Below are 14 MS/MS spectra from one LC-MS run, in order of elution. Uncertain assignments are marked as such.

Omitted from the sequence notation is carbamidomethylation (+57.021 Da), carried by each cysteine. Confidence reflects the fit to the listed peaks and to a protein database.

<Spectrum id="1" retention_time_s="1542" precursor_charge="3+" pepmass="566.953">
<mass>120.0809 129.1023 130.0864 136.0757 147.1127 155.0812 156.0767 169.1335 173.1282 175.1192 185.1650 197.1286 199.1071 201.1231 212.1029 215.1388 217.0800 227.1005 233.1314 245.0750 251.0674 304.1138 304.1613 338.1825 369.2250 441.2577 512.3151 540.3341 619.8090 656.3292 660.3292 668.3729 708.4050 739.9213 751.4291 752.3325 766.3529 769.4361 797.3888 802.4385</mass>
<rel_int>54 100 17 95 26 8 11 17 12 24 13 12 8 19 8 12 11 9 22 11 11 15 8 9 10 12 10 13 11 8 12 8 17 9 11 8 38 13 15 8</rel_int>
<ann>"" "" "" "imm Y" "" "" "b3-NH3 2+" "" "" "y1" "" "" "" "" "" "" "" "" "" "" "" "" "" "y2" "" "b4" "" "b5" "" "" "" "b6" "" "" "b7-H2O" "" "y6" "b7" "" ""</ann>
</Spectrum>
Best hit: RGNIVQTYPAMEYR with an M+1 precursor (prob. 0.90)
Calculated monoisotopic mass: 1696.8355 Da | Precursor neutral mass: 1697.837 Da (M+1 peak)

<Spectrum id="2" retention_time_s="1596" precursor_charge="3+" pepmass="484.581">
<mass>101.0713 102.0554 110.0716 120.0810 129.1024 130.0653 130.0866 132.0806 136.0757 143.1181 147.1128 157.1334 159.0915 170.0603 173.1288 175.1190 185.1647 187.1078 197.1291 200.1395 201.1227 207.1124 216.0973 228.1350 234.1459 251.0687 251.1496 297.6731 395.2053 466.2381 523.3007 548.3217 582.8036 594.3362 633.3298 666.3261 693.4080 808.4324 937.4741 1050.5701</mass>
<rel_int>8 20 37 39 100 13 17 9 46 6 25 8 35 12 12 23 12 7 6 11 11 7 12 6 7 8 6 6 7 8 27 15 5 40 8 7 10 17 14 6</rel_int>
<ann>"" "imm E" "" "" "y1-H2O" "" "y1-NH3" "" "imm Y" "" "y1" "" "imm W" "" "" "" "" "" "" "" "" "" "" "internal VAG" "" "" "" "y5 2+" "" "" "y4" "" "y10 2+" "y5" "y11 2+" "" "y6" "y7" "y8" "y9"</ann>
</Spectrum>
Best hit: WTNLEDVAGYRK (prob. 0.99)
Calculated monoisotopic mass: 1450.7205 Da | Precursor neutral mass: 1450.721 Da

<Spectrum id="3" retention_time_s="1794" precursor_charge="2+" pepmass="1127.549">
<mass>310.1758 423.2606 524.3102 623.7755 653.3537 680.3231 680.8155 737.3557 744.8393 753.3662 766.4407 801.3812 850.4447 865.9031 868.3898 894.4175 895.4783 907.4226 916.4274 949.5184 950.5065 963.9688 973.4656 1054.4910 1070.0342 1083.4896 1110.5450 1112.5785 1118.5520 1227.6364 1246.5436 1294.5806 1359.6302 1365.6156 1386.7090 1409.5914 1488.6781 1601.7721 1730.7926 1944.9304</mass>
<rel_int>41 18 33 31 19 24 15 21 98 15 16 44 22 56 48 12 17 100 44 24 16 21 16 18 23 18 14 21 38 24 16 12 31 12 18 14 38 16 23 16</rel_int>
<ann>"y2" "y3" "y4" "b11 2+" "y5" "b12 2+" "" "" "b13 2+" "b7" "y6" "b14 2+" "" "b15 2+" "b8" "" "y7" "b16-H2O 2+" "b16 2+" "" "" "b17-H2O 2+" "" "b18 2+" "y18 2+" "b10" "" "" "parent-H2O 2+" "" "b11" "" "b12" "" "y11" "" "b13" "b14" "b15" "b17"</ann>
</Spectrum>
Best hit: DRVGSTHDSQYIEIETLYK (prob. 0.99)
Calculated monoisotopic mass: 2253.0913 Da | Precursor neutral mass: 2253.083 Da

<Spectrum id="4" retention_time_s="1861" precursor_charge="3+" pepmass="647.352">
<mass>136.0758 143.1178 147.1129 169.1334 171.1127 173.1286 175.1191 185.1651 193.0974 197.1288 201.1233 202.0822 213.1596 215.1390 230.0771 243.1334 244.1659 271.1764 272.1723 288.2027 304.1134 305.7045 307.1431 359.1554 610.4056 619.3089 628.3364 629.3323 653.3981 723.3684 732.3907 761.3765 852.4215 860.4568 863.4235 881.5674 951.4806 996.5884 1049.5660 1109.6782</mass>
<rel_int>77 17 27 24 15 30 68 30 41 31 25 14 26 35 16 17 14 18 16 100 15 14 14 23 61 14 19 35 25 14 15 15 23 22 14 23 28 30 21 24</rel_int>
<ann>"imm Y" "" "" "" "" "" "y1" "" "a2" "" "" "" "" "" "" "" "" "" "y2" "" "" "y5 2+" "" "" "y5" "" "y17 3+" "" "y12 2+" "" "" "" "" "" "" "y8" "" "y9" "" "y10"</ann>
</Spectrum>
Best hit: GYGNENPVIDGTIPLKPR (prob. 0.90)
Calculated monoisotopic mass: 1939.0163 Da | Precursor neutral mass: 1939.034 Da

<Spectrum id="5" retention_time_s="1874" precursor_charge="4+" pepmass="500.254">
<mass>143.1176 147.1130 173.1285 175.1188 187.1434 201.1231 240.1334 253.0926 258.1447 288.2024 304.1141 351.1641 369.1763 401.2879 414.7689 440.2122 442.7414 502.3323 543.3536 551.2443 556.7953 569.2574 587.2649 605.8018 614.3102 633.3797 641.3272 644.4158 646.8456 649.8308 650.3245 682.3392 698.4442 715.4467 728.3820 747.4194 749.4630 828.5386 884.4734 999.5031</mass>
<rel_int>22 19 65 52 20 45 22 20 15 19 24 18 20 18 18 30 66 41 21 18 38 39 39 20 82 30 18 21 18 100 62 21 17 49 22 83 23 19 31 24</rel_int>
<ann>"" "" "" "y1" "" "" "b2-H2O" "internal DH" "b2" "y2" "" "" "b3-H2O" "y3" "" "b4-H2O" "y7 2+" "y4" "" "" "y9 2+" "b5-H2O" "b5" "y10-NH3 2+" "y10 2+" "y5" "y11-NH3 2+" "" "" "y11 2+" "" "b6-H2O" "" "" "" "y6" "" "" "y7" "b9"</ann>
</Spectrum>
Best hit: EKEAEIADLDHNMTLLR (prob. 0.99)
Calculated monoisotopic mass: 1996.9888 Da | Precursor neutral mass: 1996.987 Da

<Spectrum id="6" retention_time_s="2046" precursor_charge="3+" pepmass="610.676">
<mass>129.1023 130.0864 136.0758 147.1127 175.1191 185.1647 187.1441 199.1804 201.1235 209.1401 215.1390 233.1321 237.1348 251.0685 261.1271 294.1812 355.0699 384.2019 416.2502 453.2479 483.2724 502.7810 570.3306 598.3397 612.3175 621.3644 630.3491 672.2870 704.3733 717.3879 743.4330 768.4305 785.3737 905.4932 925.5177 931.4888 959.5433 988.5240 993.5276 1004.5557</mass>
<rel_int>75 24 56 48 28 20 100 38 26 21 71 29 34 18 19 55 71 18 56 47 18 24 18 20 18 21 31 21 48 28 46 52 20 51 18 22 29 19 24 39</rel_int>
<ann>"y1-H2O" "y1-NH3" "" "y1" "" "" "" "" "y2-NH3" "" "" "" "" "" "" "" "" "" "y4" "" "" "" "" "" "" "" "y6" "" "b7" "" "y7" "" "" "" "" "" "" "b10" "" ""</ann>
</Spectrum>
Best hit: LHEGPGIIGNVLVDPTAK (prob. 0.90)
Calculated monoisotopic mass: 1829.0047 Da | Precursor neutral mass: 1829.006 Da
Probable second peptide in the scan: TIVHFVVEFK, 2+, precursor 609.85. Ions: b2 215.1390, y2 294.1812, b5 598.3397, y5 621.3644, y6 768.4305, y7 905.4932, b8 925.5177, y8 1004.5557

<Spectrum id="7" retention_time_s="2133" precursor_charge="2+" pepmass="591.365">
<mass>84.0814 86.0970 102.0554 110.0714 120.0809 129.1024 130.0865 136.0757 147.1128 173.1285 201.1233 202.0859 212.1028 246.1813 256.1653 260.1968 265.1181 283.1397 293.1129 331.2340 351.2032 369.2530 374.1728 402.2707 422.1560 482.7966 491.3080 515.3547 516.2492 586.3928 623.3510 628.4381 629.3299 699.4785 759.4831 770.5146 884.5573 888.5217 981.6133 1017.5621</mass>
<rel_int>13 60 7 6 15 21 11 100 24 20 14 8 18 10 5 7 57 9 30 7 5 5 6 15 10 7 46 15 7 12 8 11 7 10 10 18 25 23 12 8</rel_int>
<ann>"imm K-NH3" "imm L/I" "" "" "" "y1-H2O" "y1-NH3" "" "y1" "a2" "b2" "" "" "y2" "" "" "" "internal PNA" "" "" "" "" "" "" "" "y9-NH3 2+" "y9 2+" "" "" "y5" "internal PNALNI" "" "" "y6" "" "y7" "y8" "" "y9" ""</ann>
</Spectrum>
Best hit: LSPNALNIIVK (prob. 0.99)
Calculated monoisotopic mass: 1180.7180 Da | Precursor neutral mass: 1180.715 Da
Probable second peptide in the scan: YEEMIIAAIK, 2+, precursor 590.82. Ions: y2 260.1968, b2 293.1129, y3 331.2340, y4 402.2707, b3 422.1560, y5 515.3547, y6 628.4381, y7 759.4831, y8 888.5217, y9 1017.5621

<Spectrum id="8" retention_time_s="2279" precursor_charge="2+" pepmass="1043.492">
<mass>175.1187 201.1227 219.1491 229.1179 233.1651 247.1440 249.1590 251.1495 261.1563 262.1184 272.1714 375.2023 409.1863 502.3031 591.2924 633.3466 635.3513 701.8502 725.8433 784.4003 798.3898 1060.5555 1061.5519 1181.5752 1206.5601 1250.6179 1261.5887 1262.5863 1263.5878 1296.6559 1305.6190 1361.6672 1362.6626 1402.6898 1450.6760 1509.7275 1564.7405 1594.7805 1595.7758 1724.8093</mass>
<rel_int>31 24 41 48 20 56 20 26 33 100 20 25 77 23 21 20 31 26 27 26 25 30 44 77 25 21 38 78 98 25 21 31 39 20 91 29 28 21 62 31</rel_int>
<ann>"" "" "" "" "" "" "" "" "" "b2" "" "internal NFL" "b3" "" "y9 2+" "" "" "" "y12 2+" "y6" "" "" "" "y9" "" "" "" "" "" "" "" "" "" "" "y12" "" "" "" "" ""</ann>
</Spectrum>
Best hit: FNFLNPGDPYHAYFQQK (prob. 0.90)
Calculated monoisotopic mass: 2084.9745 Da | Precursor neutral mass: 2084.969 Da

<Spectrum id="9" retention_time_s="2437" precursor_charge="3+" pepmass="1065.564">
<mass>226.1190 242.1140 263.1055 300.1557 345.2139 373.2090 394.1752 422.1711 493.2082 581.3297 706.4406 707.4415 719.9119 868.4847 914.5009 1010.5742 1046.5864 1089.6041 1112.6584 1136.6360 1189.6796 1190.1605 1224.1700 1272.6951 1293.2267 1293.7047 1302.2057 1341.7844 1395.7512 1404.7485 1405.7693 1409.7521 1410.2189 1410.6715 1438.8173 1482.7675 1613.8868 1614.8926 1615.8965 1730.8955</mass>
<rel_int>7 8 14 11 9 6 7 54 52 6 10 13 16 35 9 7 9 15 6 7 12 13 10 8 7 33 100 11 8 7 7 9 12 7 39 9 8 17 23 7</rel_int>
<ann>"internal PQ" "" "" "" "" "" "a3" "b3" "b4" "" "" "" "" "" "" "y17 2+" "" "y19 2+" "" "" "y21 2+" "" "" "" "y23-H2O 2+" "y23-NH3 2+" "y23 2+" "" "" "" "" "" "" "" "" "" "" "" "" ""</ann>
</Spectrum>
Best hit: (-17.03)-QFYAVPQSLSAGQQYPLLSRPNLQPRPR (prob. 0.60)
Precursor neutral mass: 3193.670 Da

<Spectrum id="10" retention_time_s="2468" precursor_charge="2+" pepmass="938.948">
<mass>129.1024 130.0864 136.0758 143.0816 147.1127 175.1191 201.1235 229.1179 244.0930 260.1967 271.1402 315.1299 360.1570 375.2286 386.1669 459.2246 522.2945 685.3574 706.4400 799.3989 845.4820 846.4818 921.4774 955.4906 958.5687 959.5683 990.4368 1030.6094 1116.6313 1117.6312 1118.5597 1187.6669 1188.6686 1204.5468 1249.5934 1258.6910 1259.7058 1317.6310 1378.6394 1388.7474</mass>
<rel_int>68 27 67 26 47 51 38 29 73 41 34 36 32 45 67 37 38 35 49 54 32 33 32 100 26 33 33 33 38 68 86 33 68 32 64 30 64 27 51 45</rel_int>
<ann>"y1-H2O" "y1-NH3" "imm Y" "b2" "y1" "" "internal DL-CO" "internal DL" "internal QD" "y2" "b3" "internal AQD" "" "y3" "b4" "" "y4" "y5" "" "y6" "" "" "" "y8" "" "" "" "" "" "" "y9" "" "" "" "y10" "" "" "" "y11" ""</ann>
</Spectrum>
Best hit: AAQDLEMYGVNYFDIK (prob. 0.99)
Calculated monoisotopic mass: 1875.8713 Da | Precursor neutral mass: 1875.881 Da

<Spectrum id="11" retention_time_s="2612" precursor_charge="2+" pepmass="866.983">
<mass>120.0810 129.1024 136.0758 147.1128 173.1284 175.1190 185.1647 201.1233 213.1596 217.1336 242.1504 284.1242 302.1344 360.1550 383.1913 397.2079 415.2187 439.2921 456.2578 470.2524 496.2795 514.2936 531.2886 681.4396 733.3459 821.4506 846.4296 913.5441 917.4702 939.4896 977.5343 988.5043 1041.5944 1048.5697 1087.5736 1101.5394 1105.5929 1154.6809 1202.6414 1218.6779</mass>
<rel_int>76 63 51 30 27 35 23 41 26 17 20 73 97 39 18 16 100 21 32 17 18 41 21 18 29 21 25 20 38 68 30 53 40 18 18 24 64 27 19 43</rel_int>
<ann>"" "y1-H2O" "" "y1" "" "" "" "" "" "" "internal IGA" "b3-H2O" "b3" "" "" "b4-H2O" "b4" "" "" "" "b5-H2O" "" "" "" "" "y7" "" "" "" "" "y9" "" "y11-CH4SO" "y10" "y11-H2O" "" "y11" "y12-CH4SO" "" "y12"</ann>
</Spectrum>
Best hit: DSVLVIGAGVTM(+15.99)IEALK with an M+1 precursor (prob. 0.90)
Calculated monoisotopic mass: 1730.9488 Da | Precursor neutral mass: 1731.951 Da (M+1 peak)
Probable second peptide in the scan: GDLPFDVAALSDGDLAR, 2+, precursor 866.43. Ions: y1 175.1190, b4 383.1913, y5 531.2886, y7 733.3459, y8 846.4296, y9 917.4702, y10 988.5043

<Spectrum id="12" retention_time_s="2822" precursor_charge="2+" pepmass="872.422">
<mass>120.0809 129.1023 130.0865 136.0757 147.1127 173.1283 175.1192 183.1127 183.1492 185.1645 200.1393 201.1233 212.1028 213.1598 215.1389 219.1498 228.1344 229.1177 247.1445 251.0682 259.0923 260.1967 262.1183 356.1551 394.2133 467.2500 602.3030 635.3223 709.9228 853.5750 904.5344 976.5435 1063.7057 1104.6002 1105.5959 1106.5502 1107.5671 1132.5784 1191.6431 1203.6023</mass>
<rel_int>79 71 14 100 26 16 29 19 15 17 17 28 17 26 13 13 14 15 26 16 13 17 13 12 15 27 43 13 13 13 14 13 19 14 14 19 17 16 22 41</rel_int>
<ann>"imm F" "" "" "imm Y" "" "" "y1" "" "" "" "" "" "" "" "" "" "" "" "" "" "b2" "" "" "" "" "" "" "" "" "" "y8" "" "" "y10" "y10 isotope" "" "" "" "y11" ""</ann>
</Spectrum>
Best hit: EEYMSEAGIALLFDR (prob. 0.90)
Calculated monoisotopic mass: 1742.8185 Da | Precursor neutral mass: 1742.829 Da

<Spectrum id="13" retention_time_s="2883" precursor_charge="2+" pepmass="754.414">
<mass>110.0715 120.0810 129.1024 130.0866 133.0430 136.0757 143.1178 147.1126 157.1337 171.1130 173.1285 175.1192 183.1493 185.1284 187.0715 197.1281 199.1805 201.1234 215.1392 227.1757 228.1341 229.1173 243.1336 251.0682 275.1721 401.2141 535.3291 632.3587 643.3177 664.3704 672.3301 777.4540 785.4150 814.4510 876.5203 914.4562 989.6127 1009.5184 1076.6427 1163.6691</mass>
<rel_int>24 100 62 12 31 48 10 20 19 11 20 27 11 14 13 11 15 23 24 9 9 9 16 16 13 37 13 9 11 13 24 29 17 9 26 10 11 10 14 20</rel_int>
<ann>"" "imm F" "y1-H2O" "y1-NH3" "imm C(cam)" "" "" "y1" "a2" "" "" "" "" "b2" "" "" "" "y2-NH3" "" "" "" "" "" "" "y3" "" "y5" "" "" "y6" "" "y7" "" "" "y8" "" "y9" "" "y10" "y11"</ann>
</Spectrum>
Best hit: LACSSLVLEFLGAK (prob. 0.99)
Calculated monoisotopic mass: 1506.8116 Da | Precursor neutral mass: 1506.813 Da

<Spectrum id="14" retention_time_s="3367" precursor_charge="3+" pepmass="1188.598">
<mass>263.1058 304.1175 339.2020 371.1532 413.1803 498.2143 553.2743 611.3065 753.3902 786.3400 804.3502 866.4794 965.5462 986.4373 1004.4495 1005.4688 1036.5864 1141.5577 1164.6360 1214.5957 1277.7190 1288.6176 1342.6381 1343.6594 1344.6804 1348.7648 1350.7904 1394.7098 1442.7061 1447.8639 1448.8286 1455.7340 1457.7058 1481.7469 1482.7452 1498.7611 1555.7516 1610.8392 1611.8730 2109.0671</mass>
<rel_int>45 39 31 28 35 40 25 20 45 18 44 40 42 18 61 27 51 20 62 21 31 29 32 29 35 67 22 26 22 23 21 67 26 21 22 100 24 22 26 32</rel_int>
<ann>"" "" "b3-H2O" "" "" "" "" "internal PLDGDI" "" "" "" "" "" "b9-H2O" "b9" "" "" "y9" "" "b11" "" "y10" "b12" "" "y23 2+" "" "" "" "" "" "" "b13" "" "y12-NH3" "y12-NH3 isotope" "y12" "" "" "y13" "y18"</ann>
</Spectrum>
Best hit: KVEETSDSQPLQIPLDGDIPIFTEEFLNFNK (prob. 0.90)
Calculated monoisotopic mass: 3562.7719 Da | Precursor neutral mass: 3562.772 Da

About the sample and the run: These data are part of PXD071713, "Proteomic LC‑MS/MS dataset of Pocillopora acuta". Sample origin: Pocillopora acuta. Pools of 10 larvae extracted with TFA and neutralised with Tris, reduced (TCEP), alkylated (chloroacetamide), trypsin-digested and C18-desalted. NanoLC on CSH C18 with a 45 min gradient, Q Exactive HF, positive ESI, Top20 DDA. The protease here was trypsin. Note that the data were acquired on Q Exactive HF with HCD fragmentation.